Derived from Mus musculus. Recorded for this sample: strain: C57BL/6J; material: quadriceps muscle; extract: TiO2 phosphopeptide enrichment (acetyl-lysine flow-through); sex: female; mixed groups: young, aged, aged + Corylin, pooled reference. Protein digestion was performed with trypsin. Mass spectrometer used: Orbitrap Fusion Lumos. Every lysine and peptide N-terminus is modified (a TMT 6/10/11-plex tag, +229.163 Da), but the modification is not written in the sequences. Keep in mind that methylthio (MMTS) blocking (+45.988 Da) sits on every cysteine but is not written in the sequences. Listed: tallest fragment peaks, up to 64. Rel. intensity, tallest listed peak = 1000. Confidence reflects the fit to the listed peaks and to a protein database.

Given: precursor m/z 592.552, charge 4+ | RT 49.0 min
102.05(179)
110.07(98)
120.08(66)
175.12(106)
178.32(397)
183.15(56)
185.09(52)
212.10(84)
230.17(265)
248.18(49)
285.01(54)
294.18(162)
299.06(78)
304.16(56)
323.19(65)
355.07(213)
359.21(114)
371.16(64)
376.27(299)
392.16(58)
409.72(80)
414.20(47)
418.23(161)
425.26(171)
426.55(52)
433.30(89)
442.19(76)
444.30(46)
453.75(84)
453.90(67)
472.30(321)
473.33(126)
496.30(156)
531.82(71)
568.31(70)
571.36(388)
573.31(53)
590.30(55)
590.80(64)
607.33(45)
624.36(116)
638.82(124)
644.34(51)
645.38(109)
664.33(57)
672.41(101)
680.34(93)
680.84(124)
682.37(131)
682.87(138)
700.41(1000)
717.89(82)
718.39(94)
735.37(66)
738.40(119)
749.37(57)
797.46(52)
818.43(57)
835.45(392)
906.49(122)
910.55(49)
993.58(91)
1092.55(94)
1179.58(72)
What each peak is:
m/z 175.12: y1
m/z 425.26: y3
m/z 496.30: y4
m/z 624.36: y5
m/z 738.40: y6
m/z 835.45: y7
m/z 418.23: y7++
m/z 906.49: y8
m/z 453.75: y8++
m/z 1092.55: y10
m/z 1179.58: y11
m/z 590.30: y11++
m/z 638.82: y12++
m/z 359.21: b1
m/z 472.30: b2
m/z 571.36: b3
m/z 700.41: b4
m/z 797.46: b5
m/z 910.55: b6
m/z 607.33: y5-NH3
m/z 818.43: y7-NH3
m/z 409.72: y7-NH3++
m/z 680.34: y13-H3PO4++
m/z 993.58: b7-H3PO4
m/z 444.30: a2
m/z 672.41: a4
m/z 185.09: int(PS)
m/z 212.10: int(PN)
m/z 371.16: int(PSGE)
m/z 392.16: int(PLT(ph))
m/z 442.19: int(PSGEA)
m/z 102.05: immonium E
m/z 110.07: immonium H
m/z 230.17: whole tag
m/z 590.80: y11++ 13C
m/z 680.84: y13-H3PO4++ 13C
Match: ELVEPLT(ph)PSGEAPNQAHLR (prob. 99%)
Modifications: phosphorylation on T7; Chemical formula: C97[13C]4H165N27[15N]O35P; Intensity explained: 65%; Protein: Epidermal growth factor receptor (Egfr, Q01279); Protein positions: 689-707